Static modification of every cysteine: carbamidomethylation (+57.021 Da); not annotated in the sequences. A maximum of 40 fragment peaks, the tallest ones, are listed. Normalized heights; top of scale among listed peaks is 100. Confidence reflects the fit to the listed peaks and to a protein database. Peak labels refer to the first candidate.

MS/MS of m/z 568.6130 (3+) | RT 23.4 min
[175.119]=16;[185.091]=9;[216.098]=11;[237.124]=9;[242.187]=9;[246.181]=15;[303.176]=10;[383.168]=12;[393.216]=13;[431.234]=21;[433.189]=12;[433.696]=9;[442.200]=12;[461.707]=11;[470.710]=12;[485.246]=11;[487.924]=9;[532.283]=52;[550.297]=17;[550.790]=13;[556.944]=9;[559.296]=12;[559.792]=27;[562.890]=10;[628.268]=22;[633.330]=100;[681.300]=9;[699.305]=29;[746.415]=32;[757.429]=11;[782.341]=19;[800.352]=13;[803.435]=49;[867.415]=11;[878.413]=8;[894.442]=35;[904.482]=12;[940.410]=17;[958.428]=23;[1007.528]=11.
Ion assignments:
175.119  y1
303.176  y2
383.168  b4
393.216  y7-H2O++
431.234  y3
442.200  b10-H2O++
470.710  b11-H2O++
532.283  y4
628.268  b7
633.330  y5
681.300  b8-H2O
699.305  b8
746.415  y6
782.341  b9-H2O
800.352  b9
803.435  y7
904.482  y8
940.410  b11-H2O
958.428  b11
Sequences that fit: {"SASHSSAATTGLTTQQR": "confident, 99%"}
Modifications: none; Calculated mass: 1702.8234 Da; Precursor error: -3.7 ppm; Explained intensity: 64%; Cleavages seen: 11 of 16; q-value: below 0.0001; Measured neutral mass: 1702.817 Da; Residues the ladder does not order: S1-H4, S5-A7

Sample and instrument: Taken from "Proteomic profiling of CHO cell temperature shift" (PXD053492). The analysed material came from Cricetulus griseus. Experimental condition: strain: CHO-K1 (monoclonal antibody producing); material: cells; medium: SFM-II; treatment: 37 °C (no shift). For digestion, trypsin was used. Spectra were recorded on Orbitrap Eclipse using HCD fragmentation.